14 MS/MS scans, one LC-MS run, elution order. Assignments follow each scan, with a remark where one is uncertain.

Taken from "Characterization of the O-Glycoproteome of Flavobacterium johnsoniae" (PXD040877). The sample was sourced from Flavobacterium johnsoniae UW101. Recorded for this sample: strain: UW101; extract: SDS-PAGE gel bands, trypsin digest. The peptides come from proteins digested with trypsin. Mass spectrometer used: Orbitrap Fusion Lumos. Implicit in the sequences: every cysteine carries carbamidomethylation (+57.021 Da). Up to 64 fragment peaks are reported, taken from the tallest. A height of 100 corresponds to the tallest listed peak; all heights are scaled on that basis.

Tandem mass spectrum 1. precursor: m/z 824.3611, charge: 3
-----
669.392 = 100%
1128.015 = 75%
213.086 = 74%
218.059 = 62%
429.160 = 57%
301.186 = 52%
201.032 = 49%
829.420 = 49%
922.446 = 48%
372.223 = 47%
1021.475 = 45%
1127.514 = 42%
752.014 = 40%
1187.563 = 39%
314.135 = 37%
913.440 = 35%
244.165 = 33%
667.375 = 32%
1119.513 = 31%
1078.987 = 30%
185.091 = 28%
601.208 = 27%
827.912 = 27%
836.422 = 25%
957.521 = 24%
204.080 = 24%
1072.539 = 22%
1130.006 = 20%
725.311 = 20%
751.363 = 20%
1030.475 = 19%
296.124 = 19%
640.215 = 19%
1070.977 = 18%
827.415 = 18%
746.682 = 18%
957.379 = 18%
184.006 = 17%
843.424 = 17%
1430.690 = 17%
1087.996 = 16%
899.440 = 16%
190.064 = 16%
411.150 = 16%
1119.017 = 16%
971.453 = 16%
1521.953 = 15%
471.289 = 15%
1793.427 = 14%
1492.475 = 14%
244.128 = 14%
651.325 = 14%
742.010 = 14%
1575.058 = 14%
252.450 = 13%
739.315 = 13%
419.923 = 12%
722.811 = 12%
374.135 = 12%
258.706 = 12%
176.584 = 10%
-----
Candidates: no peptide assigned
Precursor neutral mass: 2470.061 Da

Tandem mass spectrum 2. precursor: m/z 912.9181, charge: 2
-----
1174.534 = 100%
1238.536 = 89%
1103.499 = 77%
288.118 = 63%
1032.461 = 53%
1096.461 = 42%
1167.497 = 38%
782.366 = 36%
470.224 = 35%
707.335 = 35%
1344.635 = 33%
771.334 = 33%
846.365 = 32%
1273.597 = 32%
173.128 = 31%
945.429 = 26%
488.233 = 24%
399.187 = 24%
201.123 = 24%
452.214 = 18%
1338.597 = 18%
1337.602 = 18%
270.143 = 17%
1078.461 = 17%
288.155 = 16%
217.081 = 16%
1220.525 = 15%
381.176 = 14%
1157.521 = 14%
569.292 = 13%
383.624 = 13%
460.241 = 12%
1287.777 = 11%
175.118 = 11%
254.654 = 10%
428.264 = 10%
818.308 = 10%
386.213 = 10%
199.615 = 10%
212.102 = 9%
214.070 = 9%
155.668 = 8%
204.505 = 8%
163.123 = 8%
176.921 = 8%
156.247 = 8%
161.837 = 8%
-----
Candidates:
#1 SLSEAVAASYGW(ox)HGAM(ox)R, probability 60%
#2 SLSEAVAASYGWH(ox)GAM(ox)R, probability 5%
#3 something unlisted, probability 35%
Same sequence; the site is what is uncertain.
Precursor neutral mass: 1823.822 Da
Peak labels for the first candidate: 173.128 a2 | 175.118 y1 | 201.123 b2 | 270.143 b3-H2O | 288.118 int(SEA) | 288.155 b3 | 386.213 y4-CH4SO | 399.187 b4-H2O | 460.241 a5 | 470.224 b5-H2O | 488.233 b5 | 569.292 b6-H2O | 782.366 y7-CH4SO | 846.365 y7 | 945.429 y8-CH4SO | 1032.461 y9-CH4SO | 1096.461 y9 | 1103.499 y10-CH4SO | 1167.497 y10 | 1174.534 y11-CH4SO | 1220.525 y11-H2O | 1238.536 y11 | 1273.597 y12-CH4SO | 1337.602 y12 | 1338.597 y12 13C | 1344.635 y13-CH4SO

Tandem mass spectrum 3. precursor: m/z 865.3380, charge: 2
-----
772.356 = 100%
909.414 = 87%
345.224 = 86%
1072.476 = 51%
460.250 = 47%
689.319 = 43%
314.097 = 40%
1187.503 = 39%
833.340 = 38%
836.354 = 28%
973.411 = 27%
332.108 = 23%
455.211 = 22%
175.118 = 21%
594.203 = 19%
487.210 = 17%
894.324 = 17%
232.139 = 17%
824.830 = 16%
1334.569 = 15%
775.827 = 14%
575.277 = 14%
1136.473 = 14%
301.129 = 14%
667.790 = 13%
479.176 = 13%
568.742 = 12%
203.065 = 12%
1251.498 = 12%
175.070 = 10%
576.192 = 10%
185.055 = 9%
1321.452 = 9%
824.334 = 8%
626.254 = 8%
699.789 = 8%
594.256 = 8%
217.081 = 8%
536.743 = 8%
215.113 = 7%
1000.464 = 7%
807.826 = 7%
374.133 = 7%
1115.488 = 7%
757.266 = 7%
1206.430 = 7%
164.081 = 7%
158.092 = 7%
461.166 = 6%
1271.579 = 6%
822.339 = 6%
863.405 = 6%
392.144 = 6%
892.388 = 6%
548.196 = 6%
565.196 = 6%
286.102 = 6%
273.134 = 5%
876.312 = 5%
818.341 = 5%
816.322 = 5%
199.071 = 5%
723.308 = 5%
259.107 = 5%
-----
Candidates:
#1 N(deam)SEFDYHM(ox)NDDLGR, probability 99%
Modifications: deamidation on N1 and oxidation on M8 | Calculated monoisotopic mass: 1728.6686 Da | Intensity explained: 91% | Protein: 4Fe-4S ferredoxin, iron-sulfur binding domain protein (Fjoh_1635, A5FJF2) | Protein's organism: Flavobacterium johnsoniae | Precursor neutral mass: 1728.661 Da | Residues whose order the peaks leave open: none
Peak labels: 158.092 y1-NH3 | 175.070 a2 | 175.118 y1 | 185.055 b2-H2O | 199.071 int(SE-H2O) | 203.065 b2 | 215.113 y2-NH3 | 217.081 int(SE) | 232.139 y2 | 273.134 int(YH-CO) | 301.129 int(YH) | 314.097 b3-H2O | 332.108 b3 | 345.224 y3 | 374.133 int(EFD-H2O) | 392.144 int(EFD) | 455.211 y8-CH4SO++ | 460.250 y4 | 461.166 b4-H2O | 479.176 b4 | 487.210 y8++ | 536.743 y9-CH4SO++ | 568.742 y9++ | 575.277 y5 | 576.192 b5-H2O | 594.203 b5 | 594.256 y10-CH4SO++ | 626.254 y10++ | 667.790 y11-CH4SO++ | 689.319 y6 | 699.789 y11++ | 757.266 b6 | 772.356 y7-CH4SO | 775.827 y13-CH4SO++ | 807.826 y13++ | 818.341 y7-H2O | 833.340 p-CH4SO++ | 836.354 y7 | 876.312 b7-H2O | 894.324 b7 | 909.414 y8-CH4SO | 973.411 y8 | 1072.476 y9-CH4SO | 1136.473 y9 | 1187.503 y10-CH4SO | 1206.430 b10-CH4SO | 1251.498 y10 | 1321.452 b11-CH4SO | 1334.569 y11-CH4SO

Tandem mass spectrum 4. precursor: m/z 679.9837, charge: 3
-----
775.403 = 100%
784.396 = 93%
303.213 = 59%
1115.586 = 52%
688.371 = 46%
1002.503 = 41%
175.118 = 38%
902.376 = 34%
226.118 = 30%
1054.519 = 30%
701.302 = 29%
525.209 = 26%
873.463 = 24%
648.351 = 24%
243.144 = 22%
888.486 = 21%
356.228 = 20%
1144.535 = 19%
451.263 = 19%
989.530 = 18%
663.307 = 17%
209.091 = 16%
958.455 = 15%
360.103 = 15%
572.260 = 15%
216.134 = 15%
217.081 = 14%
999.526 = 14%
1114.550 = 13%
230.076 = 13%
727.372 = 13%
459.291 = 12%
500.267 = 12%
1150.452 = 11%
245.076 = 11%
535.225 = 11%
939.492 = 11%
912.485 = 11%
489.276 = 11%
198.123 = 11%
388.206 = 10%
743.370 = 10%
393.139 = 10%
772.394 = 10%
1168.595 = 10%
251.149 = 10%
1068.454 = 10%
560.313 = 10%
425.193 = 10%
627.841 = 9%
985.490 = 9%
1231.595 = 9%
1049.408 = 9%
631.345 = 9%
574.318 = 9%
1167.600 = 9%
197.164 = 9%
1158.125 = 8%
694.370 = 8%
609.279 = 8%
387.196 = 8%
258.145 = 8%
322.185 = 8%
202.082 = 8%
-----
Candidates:
#1 (fo)-HFQFESNMTLSGAAADKR, probability 35%
#2 something unlisted, probability 65%
Precursor neutral mass: 2036.929 Da
Peak labels: 175.118 y1 | 258.145 int(LSG) | 303.213 y2 | 388.206 y8++ | 489.276 y4 | 525.209 b8++ | 560.313 y5 | 631.345 y6 | 688.371 y7 | 775.403 y8 | 888.486 y9 | 989.530 y10 | 1049.408 b8 | 1150.452 b9

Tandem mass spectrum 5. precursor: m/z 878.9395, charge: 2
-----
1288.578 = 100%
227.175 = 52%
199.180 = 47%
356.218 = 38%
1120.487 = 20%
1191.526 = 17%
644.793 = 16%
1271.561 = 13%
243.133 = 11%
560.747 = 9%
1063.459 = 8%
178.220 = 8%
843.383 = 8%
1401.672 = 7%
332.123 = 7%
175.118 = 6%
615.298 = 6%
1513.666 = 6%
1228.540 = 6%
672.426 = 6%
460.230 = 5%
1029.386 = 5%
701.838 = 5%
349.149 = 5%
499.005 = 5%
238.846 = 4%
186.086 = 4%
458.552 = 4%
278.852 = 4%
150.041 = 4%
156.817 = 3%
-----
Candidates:
#1 ILELPAGGYNNHW(ox)TR, probability 70%
#2 ILELPAGGYNNH(ox)WTR, probability 5%
#3 something unlisted, probability 25%
Same sequence; the site is what is uncertain.
Precursor neutral mass: 1755.864 Da
Peak labels for the first candidate: 175.118 y1 | 186.086 int(AGG) | 199.180 a2 | 227.175 b2 | 243.133 int(LE) | 349.149 int(AGGY) | 356.218 b3 | 460.230 y3-H2O | 560.747 y9++ | 615.298 y4 | 644.793 y11++ | 843.383 y6 | 1063.459 y8 | 1120.487 y9 | 1191.526 y10 | 1271.561 y11-NH3 | 1288.578 y11 | 1401.672 y12 | 1513.666 y13-NH3

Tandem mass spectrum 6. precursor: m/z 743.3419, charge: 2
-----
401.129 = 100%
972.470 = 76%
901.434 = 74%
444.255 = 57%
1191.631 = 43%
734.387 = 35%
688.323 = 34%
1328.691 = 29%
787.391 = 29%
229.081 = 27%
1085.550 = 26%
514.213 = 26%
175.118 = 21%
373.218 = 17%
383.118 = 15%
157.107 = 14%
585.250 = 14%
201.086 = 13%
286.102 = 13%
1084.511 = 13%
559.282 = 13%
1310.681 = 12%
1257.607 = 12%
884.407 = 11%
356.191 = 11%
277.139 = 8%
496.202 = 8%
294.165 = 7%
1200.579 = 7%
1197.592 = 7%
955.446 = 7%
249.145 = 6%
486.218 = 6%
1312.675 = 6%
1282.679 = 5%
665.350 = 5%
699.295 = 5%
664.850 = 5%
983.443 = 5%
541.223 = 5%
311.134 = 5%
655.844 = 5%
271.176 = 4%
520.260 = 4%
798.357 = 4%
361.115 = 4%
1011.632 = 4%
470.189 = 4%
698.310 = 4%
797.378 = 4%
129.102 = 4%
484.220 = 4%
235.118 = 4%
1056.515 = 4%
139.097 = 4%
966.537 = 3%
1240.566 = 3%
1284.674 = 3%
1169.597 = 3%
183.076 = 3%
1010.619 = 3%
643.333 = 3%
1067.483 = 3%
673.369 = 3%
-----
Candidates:
#1 (+26)-SDGDLANVEDAPTR, probability 80%
#2 something unlisted, probability 20%
Precursor neutral mass: 1484.669 Da
Peak labels: 157.107 y1-H2O | 175.118 y1 | 201.086 a2 | 229.081 b2 | 286.102 b3 | 356.191 y3-NH3 | 373.218 y3 | 383.118 b4-H2O | 401.129 b4 | 444.255 y4 | 486.218 a5 | 496.202 b5-H2O | 514.213 b5 | 559.282 y5 | 585.250 b6 | 688.323 y6 | 699.295 b7 | 787.391 y7 | 798.357 b8 | 884.407 y8-NH3 | 901.434 y8 | 955.446 y9-NH3 | 972.470 y9 | 1085.550 y10 | 1200.579 y11 | 1240.566 y12-NH3 | 1257.607 y12

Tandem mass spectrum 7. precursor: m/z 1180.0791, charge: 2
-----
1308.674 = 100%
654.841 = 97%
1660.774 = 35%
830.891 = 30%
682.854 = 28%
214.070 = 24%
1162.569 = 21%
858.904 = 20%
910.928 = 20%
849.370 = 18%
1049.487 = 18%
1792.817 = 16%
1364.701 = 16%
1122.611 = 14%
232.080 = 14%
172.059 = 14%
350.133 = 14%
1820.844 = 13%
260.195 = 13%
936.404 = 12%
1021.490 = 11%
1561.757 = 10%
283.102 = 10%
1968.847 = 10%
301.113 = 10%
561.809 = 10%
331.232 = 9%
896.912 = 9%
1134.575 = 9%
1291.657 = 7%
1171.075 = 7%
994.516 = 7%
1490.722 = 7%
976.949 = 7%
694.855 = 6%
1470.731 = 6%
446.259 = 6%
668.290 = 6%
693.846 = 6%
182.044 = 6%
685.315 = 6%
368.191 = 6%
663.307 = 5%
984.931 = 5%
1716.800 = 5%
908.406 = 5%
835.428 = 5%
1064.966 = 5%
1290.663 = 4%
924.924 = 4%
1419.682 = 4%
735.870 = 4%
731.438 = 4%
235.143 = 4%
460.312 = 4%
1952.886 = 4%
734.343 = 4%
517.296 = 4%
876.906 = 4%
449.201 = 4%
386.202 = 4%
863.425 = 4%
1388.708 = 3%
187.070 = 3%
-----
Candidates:
#1 EGNIEAAIAACDKQQGSVAN(deam)AIK, probability 85%
#2 something unlisted, probability 15%
Modifications: deamidation on N20 | Calculated monoisotopic mass: 2358.1485 Da | Intensity explained: 13% | Protein: MotA/TolQ/ExbB proton channel (Fjoh_0493, A5FMP4) | Protein's organism: Flavobacterium johnsoniae | Precursor neutral mass: 2358.144 Da | Residues whose order the peaks leave open: E1-G2, I4-A7, C11-V18, I22-K23
Peak labels: 187.070 b2 | 260.195 y2 | 283.102 b3-H2O | 301.113 b3 | 331.232 y3 | 446.259 y4 | 517.296 y5 | 663.307 b13-H2O++ | 668.290 b7-NH3 | 685.315 b7 | 1171.075 p-H2O++ | 1419.682 y13 | 1490.722 y14 | 1561.757 y15

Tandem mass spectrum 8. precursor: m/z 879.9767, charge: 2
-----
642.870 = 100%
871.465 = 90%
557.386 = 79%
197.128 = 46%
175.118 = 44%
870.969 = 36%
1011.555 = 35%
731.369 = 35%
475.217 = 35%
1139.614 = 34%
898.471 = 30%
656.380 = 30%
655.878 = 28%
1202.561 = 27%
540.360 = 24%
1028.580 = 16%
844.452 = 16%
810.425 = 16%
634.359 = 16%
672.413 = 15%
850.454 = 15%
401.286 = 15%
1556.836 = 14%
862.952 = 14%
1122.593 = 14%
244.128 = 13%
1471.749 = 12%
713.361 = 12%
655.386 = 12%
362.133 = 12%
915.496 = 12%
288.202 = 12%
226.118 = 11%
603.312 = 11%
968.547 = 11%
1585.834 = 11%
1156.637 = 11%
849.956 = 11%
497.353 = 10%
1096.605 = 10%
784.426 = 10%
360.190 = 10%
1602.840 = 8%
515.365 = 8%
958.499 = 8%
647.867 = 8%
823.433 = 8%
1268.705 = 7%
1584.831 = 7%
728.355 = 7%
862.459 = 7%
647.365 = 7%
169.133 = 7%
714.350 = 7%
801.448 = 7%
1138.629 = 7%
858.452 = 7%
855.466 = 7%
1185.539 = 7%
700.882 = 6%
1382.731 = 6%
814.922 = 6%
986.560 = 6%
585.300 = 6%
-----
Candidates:
#1 (+26)-LGYDKQLNEDLRIR, probability 90%
Modifications: an acetaldehyde adduct on the N-terminus | Calculated monoisotopic mass: 1757.9424 Da | Intensity explained: 76% | Protein: Porin (Fjoh_1779, A5FJ03) | Protein's organism: Flavobacterium johnsoniae | Precursor neutral mass: 1757.939 Da | Residues whose order the peaks leave open: L11-R12
Peak labels: 169.133 a2 | 175.118 y1 | 197.128 b2 | 244.128 int(DK) | 288.202 y2 | 360.190 b3 | 475.217 b4 | 540.360 y4-NH3 | 557.386 y4 | 585.300 b5-H2O | 603.312 b5 | 634.359 y10-NH3++ | 642.870 y10++ | 655.386 y5-NH3 | 672.413 y5 | 713.361 b6-H2O | 731.369 b6 | 784.426 y6-NH3 | 801.448 y6 | 810.425 y13++ | 844.452 b7 | 870.969 p-H2O++ | 871.465 p-NH3++ | 898.471 y7-NH3 | 915.496 y7 | 958.499 b8 | 1011.555 y8-NH3 | 1028.580 y8 | 1138.629 y9-H2O | 1139.614 y9-NH3 | 1156.637 y9 | 1185.539 b10-NH3 | 1202.561 b10 | 1382.731 y11-NH3 | 1471.749 b12 | 1556.836 a13 | 1584.831 b13 | 1585.834 b13 13C

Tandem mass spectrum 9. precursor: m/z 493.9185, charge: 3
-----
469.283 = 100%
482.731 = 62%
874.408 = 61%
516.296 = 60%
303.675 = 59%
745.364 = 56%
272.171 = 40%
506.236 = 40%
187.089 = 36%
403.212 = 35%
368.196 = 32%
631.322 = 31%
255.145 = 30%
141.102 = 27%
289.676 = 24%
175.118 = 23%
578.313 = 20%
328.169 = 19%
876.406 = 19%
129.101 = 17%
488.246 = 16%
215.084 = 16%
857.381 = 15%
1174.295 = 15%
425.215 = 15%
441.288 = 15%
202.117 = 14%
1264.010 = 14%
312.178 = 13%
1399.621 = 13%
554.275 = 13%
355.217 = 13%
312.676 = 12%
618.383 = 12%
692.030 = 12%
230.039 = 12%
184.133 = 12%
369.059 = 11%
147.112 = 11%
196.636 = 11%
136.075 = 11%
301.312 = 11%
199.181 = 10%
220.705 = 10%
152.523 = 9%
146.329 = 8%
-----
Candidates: unassigned
Precursor neutral mass: 1478.734 Da

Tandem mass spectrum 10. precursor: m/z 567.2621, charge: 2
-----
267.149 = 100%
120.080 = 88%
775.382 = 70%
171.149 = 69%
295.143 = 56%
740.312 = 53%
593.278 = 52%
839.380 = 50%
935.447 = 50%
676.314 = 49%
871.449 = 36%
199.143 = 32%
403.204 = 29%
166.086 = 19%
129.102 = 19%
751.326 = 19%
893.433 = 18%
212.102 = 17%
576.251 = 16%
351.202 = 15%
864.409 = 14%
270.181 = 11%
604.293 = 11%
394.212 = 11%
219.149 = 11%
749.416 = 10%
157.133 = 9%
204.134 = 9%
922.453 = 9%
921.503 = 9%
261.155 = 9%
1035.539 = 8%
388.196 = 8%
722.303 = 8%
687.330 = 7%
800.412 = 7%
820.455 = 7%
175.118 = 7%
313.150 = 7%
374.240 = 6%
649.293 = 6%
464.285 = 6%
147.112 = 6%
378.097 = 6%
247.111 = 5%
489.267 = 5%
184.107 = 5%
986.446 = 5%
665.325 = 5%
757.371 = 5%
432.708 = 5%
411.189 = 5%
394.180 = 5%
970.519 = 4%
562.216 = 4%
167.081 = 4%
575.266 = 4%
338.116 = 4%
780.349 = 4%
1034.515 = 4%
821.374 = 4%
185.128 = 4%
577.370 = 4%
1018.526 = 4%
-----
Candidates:
#1 FFVM(ox)W(kyn)GGNR, probability 90%
Modifications: oxidation on M4 and oxidation to kynurenine on W5 | Calculated monoisotopic mass: 1132.5124 Da | Intensity explained: 53% | Protein: Outermembrane protein (Fjoh_3514, A5FE38) | Protein's organism: Flavobacterium johnsoniae | Precursor neutral mass: 1132.510 Da | Residues whose order the peaks leave open: G6-N8
Peak labels: 120.080 Imm-F | 175.118 y1 | 247.111 int(VM(ox)) | 267.149 a2 | 295.143 b2 | 338.116 int(M(ox)W(kyn)) | 394.180 int(FVM(ox)) | 394.212 b3 | 403.204 y4 | 576.251 y5-NH3 | 593.278 y5 | 676.314 y6-CH4SO | 740.312 y6 | 775.382 y7-CH4SO | 839.380 y7 | 922.453 y8-CH4SO | 986.446 y8

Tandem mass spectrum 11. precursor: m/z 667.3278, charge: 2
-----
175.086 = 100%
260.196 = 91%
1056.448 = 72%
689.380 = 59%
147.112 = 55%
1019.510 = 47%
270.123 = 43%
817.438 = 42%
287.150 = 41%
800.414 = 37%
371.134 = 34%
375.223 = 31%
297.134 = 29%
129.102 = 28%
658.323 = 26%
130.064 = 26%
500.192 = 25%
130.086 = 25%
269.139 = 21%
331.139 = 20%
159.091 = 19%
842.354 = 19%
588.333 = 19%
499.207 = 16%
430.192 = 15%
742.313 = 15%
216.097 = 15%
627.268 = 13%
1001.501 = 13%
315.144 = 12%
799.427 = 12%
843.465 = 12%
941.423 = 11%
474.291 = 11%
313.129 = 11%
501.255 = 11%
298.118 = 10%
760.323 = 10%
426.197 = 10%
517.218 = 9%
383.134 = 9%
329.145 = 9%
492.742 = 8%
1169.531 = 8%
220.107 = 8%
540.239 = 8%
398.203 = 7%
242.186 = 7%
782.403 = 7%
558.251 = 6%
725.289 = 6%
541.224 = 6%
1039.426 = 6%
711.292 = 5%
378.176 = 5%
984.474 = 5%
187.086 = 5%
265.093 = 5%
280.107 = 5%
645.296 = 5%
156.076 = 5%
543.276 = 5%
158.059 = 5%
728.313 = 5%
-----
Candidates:
#1 QWW(ox)QTNVDIK, probability 75%
#2 something unlisted, probability 25%
Precursor neutral mass: 1332.641 Da
Peak labels: 129.102 y1-H2O | 130.086 y1-NH3 | 147.112 y1 | 159.091 Imm-W | 216.097 int(TN) | 242.186 y2-H2O | 260.196 y2 | 287.150 a2 | 297.134 b2-H2O | 298.118 b2-NH3 | 315.144 b2 | 329.145 int(NVD) | 331.139 int(W(ox)Q) | 375.223 y3 | 430.192 int(TNVD) | 474.291 y4 | 499.207 b3-H2O | 500.192 b3-NH3 | 501.255 y8-H2O++ | 517.218 b3 | 588.333 y5 | 627.268 b4-H2O | 658.323 p-H2O++ | 689.380 y6 | 728.313 b5-H2O | 799.427 y7-H2O | 800.414 y7-NH3 | 817.438 y7 | 842.354 b6-H2O | 941.423 b7-H2O | 1001.501 y8-H2O | 1019.510 y8 | 1056.448 b8-H2O | 1169.531 b9-H2O

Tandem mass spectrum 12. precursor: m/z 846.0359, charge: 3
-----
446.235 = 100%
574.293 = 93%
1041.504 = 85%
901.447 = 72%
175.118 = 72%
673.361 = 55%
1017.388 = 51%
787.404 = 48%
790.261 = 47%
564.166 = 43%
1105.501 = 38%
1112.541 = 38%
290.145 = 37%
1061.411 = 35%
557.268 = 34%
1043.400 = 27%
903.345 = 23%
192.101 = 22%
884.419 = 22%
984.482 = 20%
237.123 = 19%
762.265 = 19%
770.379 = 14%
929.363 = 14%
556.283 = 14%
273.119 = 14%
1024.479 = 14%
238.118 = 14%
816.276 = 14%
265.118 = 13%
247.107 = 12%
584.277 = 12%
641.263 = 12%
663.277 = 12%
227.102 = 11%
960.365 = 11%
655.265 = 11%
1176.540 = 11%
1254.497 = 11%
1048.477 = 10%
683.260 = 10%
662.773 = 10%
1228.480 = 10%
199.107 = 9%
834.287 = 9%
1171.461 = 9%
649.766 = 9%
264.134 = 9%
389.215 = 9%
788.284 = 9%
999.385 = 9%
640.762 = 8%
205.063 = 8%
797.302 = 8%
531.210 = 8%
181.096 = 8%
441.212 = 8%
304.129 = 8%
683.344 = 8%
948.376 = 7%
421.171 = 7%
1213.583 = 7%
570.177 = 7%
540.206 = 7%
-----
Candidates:
#1 YTGFDPEIGGPTTAGM(ox)NNVQGVDR, carrying an aluminium ion in place of three protons (+23.958 Da) at an undetermined site, probability 90%
Protein: SusC-like TonB-dependent receptor (Fjoh_1560, A5FJN2) | Protein's organism: Flavobacterium johnsoniae | Precursor neutral mass: 2535.086 Da
Peak labels: 175.118 y1 | 181.096 int(PT-H2O) | 199.107 int(PT) | 205.063 int(GM(ox)) | 227.102 int(PE) | 237.123 a2 | 247.107 b2-H2O | 265.118 b2 | 273.119 y2-NH3 | 290.145 y2 | 304.129 b3-H2O | 389.215 y3 | 446.235 y4 | 556.283 y5-H2O | 557.268 y5-NH3 | 574.293 y5 | 673.361 y6 | 770.379 y7-NH3 | 787.404 y7 | 816.276 b7-H2O | 834.287 b7 | 884.419 y8-NH3 | 901.447 y8 | 929.363 b8-H2O | 984.482 y9-CH4SO | 1041.504 y10-CH4SO | 1043.400 b10-H2O | 1048.477 y9 | 1061.411 b10 | 1105.501 y10 | 1112.541 y11-CH4SO | 1176.540 y11 | 1213.583 y12-CH4SO

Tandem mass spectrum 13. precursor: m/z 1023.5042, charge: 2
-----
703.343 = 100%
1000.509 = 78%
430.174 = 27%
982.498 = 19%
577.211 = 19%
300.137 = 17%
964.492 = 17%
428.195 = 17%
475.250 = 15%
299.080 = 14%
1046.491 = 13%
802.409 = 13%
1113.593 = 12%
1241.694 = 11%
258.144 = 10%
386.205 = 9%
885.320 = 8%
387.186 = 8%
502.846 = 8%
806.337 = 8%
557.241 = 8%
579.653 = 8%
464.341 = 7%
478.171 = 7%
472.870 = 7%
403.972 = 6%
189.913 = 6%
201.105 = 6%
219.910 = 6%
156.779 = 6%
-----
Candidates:
#1 (ac)-CNLM(ox)LDKIPTVPMAQEK, probability 90%
Modifications: acetylation on the N-terminus and oxidation on M4 | Calculated monoisotopic mass: 2044.9996 Da | Intensity explained: 80% | Protein: RagB/SusD domain protein (Fjoh_4815, A5FAF6) | Protein's organism: Flavobacterium johnsoniae | Precursor neutral mass: 2044.994 Da | Residues whose order the peaks leave open: C1-L3, L5-D6, P9-T10, P12-M13, A14-K17
Peak labels: 258.144 y2-H2O | 299.080 b2-H2O | 300.137 int(PMA) | 386.205 y3-H2O | 387.186 y3-NH3 | 428.195 int(PMAQ) | 430.174 b3 | 475.250 y4 | 557.241 int(PMAQE) | 577.211 b4 | 703.343 y6 | 802.409 y7 | 982.498 y9-H2O | 1000.509 y9 | 1046.491 b8 | 1113.593 y10 | 1241.694 y11

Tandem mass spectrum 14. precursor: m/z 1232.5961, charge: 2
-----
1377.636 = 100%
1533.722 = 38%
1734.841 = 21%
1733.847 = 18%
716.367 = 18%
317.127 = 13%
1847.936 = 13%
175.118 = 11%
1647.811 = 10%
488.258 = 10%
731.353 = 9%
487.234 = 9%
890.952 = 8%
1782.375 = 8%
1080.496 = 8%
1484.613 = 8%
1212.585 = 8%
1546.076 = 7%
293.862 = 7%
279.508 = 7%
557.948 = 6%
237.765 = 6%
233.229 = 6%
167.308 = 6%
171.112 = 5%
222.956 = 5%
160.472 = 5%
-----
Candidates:
#1 (ac)-KMNAMISLGVPYSAQDVENAQR, probability 35%
#2 something unlisted, probability 65%
Precursor neutral mass: 2463.178 Da
Peak labels: 171.112 b1 | 175.118 y1 | 317.127 int(MNA) | 487.234 b4 | 488.258 y4 | 716.367 y6 | 731.353 b6 | 1377.636 y12 | 1533.722 y14 | 1733.847 y16 | 1734.841 y16 13C